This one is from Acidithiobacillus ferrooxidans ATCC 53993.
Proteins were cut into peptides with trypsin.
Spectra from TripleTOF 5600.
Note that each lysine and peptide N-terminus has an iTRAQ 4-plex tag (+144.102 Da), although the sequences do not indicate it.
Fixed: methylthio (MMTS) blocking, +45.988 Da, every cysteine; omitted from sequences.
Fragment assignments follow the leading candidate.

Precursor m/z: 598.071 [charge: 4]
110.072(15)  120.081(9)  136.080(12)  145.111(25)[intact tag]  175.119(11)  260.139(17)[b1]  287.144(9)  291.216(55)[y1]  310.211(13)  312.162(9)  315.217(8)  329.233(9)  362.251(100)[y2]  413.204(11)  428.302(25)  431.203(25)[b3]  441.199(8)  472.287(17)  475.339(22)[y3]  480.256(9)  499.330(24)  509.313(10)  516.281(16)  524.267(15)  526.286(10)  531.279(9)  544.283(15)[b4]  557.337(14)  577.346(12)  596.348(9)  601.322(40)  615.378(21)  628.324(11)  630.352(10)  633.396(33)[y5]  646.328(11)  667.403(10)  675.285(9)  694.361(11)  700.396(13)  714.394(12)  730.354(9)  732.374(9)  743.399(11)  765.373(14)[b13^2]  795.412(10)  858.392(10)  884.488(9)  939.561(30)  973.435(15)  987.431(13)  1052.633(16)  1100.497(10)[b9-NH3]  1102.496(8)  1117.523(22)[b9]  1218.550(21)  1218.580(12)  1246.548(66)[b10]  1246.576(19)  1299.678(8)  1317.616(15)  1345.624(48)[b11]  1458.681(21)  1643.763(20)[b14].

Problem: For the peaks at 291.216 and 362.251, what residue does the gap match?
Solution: That is a gap of 71.035, so it matches alanine (A) (residue mass 71.037).

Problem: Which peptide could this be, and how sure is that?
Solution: DNGIGMNRDEVIANIGTIAK - 0.99

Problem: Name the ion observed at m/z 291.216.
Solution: m/z 291.216 is assigned as y1, that is, the last residue (K), charge 1+.

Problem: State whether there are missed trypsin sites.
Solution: Missed after R8; count 1.

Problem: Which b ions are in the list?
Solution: b1, b3, b4, b9, b10, b11, b13 and b14.